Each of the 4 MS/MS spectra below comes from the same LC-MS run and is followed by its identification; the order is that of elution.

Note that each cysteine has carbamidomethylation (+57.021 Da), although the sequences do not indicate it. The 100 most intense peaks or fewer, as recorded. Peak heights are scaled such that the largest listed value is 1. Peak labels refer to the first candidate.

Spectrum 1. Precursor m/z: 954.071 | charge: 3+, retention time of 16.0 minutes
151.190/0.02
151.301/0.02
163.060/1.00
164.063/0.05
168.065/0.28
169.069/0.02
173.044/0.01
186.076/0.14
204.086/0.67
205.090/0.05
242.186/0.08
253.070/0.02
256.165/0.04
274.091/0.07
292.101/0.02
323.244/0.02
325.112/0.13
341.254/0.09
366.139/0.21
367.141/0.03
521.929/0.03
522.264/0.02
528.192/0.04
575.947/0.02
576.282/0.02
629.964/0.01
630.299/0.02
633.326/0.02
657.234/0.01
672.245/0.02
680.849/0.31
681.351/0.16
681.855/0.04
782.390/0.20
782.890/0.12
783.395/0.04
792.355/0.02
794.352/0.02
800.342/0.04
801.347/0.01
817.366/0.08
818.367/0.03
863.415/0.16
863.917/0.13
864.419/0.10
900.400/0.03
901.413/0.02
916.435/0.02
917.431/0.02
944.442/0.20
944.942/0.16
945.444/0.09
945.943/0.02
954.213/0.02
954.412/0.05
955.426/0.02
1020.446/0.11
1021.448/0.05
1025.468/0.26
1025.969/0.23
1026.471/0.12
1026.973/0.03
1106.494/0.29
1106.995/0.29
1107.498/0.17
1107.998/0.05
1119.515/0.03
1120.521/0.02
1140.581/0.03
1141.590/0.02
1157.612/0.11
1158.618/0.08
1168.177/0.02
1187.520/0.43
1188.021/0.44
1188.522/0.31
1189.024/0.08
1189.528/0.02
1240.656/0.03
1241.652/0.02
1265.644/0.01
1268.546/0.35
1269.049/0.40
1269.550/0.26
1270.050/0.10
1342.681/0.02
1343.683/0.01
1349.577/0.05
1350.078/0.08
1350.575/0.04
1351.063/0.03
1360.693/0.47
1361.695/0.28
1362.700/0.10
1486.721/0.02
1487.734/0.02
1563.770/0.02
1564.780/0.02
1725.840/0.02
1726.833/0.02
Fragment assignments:
168.065: HexNAc-2H2O oxonium
169.069: HexNAc-2H2O oxonium isotope
186.076: HexNAc-H2O oxonium
204.086: HexNAc oxonium
205.090: HexNAc oxonium isotope
242.186: b2
323.244: b3-H2O
341.254: b3
366.139: HexHexNAc oxonium
367.141: HexHexNAc oxonium isotope
521.929: Y2 3+
522.264: Y2 3+ isotope
528.192: Hex2HexNAc oxonium
575.947: Y3 3+
576.282: Y3 3+ isotope
629.964: Y4 3+
630.299: Y4 3+ isotope
680.849: Y1 2+
681.351: Y1 2+ isotope
681.855: Y1 2+ 2nd isotope
782.390: Y2 2+
782.890: Y2 2+ isotope
783.395: Y2 2+ 2nd isotope
800.342: y7-NH3
801.347: y7-NH3 isotope
817.366: y7
818.367: y7 isotope
863.415: Y3 2+
863.917: Y3 2+ isotope
864.419: Y3 2+ 2nd isotope
916.435: y8
917.431: y8 isotope
944.442: Y4 2+
944.942: Y4 2+ isotope
945.444: Y4 2+ 2nd isotope
945.943: Y4 2+ 3rd isotope
1025.468: Y5 2+
1025.969: Y5 2+ isotope
1026.471: Y5 2+ 2nd isotope
1026.973: Y5 2+ 3rd isotope
1157.612: Y0
1158.618: Y0 isotope
1360.693: Y1
1361.695: Y1 isotope
1362.700: Y1 2nd isotope
1563.770: Y2
1564.780: Y2 isotope
Best hit: LKVPESENNK, glycosylated (about 1703 Da of glycan, composition uncertain) [0.90]

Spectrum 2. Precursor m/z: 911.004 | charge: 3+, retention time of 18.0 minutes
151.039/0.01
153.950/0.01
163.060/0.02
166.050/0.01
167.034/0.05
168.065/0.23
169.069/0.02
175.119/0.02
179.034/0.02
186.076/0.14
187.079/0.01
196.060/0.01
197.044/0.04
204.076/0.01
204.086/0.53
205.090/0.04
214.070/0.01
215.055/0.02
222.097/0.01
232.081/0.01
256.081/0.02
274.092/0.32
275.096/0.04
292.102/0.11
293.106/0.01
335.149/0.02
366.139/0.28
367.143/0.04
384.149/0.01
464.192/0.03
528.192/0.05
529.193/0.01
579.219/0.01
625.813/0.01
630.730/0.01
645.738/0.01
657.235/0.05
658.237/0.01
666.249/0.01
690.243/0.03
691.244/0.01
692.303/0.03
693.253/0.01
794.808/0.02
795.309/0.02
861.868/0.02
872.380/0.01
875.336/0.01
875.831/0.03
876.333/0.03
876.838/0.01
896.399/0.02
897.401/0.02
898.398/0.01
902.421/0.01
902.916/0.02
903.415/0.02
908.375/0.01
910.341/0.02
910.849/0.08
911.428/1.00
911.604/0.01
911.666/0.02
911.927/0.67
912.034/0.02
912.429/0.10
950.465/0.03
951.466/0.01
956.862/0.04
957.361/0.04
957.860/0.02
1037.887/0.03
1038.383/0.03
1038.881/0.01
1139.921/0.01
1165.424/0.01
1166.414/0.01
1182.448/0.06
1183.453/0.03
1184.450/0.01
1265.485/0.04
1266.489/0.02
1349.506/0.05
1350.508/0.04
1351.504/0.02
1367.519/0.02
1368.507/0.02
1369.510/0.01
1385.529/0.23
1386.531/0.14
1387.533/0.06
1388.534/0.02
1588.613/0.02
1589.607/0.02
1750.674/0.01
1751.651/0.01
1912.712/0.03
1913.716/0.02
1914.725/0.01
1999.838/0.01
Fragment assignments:
168.065: HexNAc-2H2O oxonium
169.069: HexNAc-2H2O oxonium isotope
175.119: y1
186.076: HexNAc-H2O oxonium
187.079: HexNAc-H2O oxonium isotope
204.086: HexNAc oxonium
205.090: HexNAc oxonium isotope
274.092: NeuAc-H2O oxonium
275.096: NeuAc-H2O oxonium isotope
292.102: NeuAc oxonium
293.106: NeuAc oxonium isotope
335.149: y2
366.139: HexHexNAc oxonium
367.143: HexHexNAc oxonium isotope
464.192: y3
528.192: Hex2HexNAc oxonium
529.193: Hex2HexNAc oxonium isotope
579.219: y4
657.235: HexHexNAcNeuAc oxonium
658.237: HexHexNAcNeuAc oxonium isotope
692.303: y5
794.808: Y2 2+
795.309: Y2 2+ isotope
875.831: Y3 2+
876.333: Y3 2+ isotope
876.838: Y3 2+ 2nd isotope
908.375: y7
956.862: Y4 2+
957.361: Y4 2+ isotope
957.860: Y4 2+ 2nd isotope
1037.887: Y5 2+
1038.383: Y5 2+ isotope
1038.881: Y5 2+ 2nd isotope
1182.448: Y0
1183.453: Y0 isotope
1184.450: Y0 2nd isotope
1385.529: Y1
1386.531: Y1 isotope
1387.533: Y1 2nd isotope
1388.534: Y1 3rd isotope
1588.613: Y2
1589.607: Y2 isotope
1750.674: Y3
1912.712: Y4
1913.716: Y4 isotope
1914.725: Y4 2nd isotope
Best hit: N(+1548.54)CTDIDECR [0.90]
Monoisotopic mass: 2729.9890 Da
Explained intensity: 52%

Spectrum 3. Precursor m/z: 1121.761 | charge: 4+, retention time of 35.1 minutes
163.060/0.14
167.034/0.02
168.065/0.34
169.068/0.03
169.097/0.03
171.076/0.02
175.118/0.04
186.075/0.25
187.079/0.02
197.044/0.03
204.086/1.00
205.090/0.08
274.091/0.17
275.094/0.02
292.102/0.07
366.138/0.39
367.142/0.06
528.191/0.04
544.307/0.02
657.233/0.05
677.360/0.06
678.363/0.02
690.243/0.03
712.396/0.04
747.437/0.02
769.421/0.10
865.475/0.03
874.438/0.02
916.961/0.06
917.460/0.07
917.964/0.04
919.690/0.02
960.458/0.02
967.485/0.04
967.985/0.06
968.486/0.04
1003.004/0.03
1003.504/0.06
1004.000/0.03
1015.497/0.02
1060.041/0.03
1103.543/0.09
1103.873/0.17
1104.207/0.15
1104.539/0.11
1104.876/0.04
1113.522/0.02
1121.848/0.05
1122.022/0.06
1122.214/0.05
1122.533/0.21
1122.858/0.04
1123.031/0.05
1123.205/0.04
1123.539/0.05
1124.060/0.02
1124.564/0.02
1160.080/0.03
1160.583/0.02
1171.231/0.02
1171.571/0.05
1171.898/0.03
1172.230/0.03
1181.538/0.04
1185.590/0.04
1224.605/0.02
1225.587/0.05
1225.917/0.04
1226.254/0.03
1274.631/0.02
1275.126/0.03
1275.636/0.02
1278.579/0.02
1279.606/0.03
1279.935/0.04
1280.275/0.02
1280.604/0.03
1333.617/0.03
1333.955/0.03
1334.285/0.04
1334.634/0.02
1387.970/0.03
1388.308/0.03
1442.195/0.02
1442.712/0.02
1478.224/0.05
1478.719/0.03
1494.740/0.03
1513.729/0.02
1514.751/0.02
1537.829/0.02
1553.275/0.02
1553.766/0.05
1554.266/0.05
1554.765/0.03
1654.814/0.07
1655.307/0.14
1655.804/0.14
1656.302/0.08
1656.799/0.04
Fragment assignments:
168.065: HexNAc-2H2O oxonium
169.068: HexNAc-2H2O oxonium isotope
175.118: y1
186.075: HexNAc-H2O oxonium
187.079: HexNAc-H2O oxonium isotope
204.086: HexNAc oxonium
205.090: HexNAc oxonium isotope
366.138: HexHexNAc oxonium
367.142: HexHexNAc oxonium isotope
528.191: Hex2HexNAc oxonium
677.360: y5
678.363: y5 isotope
916.961: y15 2+
917.460: y15 2+ isotope
917.964: y15 2+ 2nd isotope
967.485: y16 2+
967.985: y16 2+ isotope
968.486: y16 2+ 2nd isotope
1003.004: y17 2+
1003.504: y17 2+ isotope
1004.000: y17 2+ 2nd isotope
1103.543: Y1 3+
1103.873: Y1 3+ isotope
1104.207: Y1 3+ 2nd isotope
1104.539: Y1 3+ 3rd isotope
1124.060: y19 2+
1124.564: y19 2+ isotope
1171.231: Y2 3+
1171.571: Y2 3+ isotope
1171.898: Y2 3+ 2nd isotope
1172.230: Y2 3+ 3rd isotope
1274.631: y22 2+
1275.126: y22 2+ isotope
1275.636: y22 2+ 2nd isotope
1553.275: Y0 2+
1553.766: Y0 2+ isotope
1554.266: Y0 2+ 2nd isotope
1554.765: Y0 2+ 3rd isotope
1654.814: Y1 2+
1655.307: Y1 2+ isotope
1655.804: Y1 2+ 2nd isotope
1656.302: Y1 2+ 3rd isotope
Best hit: TLTNQTEAELATPEGIYERPVDYLPER plus an N-glycan near 1378 Da; its composition is open [0.90]

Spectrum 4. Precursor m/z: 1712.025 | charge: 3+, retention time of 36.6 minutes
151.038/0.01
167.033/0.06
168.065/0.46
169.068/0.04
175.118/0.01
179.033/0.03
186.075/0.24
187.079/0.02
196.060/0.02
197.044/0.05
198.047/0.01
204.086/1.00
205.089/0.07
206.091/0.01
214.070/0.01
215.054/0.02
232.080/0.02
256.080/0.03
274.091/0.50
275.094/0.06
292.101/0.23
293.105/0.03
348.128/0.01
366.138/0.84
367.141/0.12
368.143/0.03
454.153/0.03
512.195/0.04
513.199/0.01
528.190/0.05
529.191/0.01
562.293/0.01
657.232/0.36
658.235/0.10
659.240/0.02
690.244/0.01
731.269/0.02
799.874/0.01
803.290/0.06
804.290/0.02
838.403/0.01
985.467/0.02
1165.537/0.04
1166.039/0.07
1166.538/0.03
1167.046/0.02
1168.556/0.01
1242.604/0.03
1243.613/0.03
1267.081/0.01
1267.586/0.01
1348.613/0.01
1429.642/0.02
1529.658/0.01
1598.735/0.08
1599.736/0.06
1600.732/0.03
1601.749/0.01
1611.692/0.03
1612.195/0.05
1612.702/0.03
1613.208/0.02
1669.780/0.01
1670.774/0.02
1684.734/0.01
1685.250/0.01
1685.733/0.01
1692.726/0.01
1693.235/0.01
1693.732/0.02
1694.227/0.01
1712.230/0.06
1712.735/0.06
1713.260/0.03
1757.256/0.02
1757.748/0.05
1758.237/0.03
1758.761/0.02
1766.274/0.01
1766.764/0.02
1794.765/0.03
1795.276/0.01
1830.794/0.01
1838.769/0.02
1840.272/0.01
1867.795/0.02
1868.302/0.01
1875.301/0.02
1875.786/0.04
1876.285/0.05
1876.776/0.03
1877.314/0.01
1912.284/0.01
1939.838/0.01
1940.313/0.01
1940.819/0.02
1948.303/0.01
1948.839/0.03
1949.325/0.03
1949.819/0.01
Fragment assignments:
168.065: HexNAc-2H2O oxonium
169.068: HexNAc-2H2O oxonium isotope
175.118: y1
186.075: HexNAc-H2O oxonium
187.079: HexNAc-H2O oxonium isotope
204.086: HexNAc oxonium
205.089: HexNAc oxonium isotope
206.091: HexNAc oxonium 2nd isotope
274.091: NeuAc-H2O oxonium
275.094: NeuAc-H2O oxonium isotope
292.101: NeuAc oxonium
293.105: NeuAc oxonium isotope
366.138: HexHexNAc oxonium
367.141: HexHexNAc oxonium isotope
368.143: HexHexNAc oxonium 2nd isotope
512.195: HexHexNAcFuc oxonium
513.199: HexHexNAcFuc oxonium isotope
528.190: Hex2HexNAc oxonium
529.191: Hex2HexNAc oxonium isotope
562.293: y5
657.232: HexHexNAcNeuAc oxonium
658.235: HexHexNAcNeuAc oxonium isotope
659.240: HexHexNAcNeuAc oxonium 2nd isotope
799.874: y15 2+
838.403: y7
985.467: y8
1165.537: Y1 2+
1166.039: Y1 2+ isotope
1166.538: Y1 2+ 2nd isotope
1167.046: Y1 2+ 3rd isotope
1242.604: y11
1243.613: y11 isotope
1267.081: Y2 2+
1267.586: Y2 2+ isotope
1598.735: y15
1599.736: y15 isotope
1600.732: y15 2nd isotope
1601.749: y15 3rd isotope
1669.780: y16
1670.774: y16 isotope
Best hit: EN(+3007.06)LTAPGSDSAVFFEQGTTR [0.90]
Monoisotopic mass: 5133.0496 Da
Explained intensity: 77%

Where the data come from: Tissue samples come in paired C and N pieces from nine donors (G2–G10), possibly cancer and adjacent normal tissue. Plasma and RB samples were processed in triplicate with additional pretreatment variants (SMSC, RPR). Digest: trypsin. The experiment used HCD for fragmentation.